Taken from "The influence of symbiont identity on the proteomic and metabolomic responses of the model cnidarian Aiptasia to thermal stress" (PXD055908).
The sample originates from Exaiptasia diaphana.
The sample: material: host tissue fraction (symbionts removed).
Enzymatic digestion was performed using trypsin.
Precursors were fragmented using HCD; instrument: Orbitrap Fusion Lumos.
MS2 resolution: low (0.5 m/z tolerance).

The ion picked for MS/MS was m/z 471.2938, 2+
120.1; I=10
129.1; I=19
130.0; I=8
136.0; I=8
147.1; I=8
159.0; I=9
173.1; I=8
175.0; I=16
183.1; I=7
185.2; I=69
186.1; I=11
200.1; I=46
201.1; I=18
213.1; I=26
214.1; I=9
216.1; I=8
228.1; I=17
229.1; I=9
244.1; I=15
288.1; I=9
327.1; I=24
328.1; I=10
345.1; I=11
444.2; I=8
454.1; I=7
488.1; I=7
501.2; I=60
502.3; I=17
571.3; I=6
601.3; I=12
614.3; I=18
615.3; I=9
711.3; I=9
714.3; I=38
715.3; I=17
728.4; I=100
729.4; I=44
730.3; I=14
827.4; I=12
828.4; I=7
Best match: [+57.0215]-AVLIEALR (0.45); or PDKLTVLR (0.40); or IVQLINNK (0.05)
The evidence is split between these peptides.
Peaks accounted for for the leading candidate:
175.0  y_1
288.1  y_2
488.1  y_4
601.3  y_5
714.3  y_6
129.1  b_1
228.1  b_2
200.1  a_2
715.3  y_6 13C